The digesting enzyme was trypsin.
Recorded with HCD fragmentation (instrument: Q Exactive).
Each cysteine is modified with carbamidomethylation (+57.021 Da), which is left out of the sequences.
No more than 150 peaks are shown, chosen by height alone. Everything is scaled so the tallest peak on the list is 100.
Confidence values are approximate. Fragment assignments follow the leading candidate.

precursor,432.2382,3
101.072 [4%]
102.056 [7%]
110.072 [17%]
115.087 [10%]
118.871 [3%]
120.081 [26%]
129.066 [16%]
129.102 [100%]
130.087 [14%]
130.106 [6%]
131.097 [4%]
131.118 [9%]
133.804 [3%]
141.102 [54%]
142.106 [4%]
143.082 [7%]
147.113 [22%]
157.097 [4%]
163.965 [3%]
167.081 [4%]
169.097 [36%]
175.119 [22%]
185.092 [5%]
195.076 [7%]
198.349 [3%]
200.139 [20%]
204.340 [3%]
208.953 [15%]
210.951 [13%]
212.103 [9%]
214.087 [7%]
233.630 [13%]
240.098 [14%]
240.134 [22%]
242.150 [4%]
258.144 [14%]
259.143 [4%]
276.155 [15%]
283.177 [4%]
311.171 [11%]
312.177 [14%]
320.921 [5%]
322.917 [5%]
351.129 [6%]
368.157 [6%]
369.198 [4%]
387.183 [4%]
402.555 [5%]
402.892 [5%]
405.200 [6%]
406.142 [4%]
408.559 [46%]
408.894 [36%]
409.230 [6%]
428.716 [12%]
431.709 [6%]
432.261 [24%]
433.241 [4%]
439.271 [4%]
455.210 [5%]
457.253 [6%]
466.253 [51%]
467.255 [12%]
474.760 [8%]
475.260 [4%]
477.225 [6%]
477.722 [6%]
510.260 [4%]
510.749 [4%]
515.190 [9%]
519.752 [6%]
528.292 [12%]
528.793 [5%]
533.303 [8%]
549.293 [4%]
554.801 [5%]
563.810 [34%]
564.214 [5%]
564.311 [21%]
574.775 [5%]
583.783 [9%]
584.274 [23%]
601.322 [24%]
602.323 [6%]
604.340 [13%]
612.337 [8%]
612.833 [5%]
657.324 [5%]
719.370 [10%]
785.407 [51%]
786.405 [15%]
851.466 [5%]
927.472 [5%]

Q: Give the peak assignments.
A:
y(1): 147.113
y(2): 276.155
y(3): 405.200
y(5): 601.322
y(7): 785.407
y(8)^2+: 457.253
y(10)^2+: 528.292
y(11)^2+: 563.810
y(12)^2+: 612.337
y(12)^3+: 408.559
b(2): 169.097
b(3): 240.134
b(4): 311.171
y(1)-H2O: 129.102
y(1)-NH3: 130.087
y(2)-H2O: 258.144
y(3)-H2O: 387.183
y(11)-H2O^2+: 554.801
a(2): 141.102
a(4): 283.177
int PSPVE: 510.260
imm E: 102.056
y(1)-H2O isotope: 130.106
a(2) isotope: 142.106
y(12)^3+ isotope: 408.894
y(12)^3+ 2nd isotope: 409.230
y(10)^2+ isotope: 528.793
y(11)^2+ isotope: 564.311
y(5) isotope: 602.323
y(12)^2+ isotope: 612.833
y(7) isotope: 786.405

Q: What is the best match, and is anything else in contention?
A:
- APAAAKPSPVEEK - very strong, 99%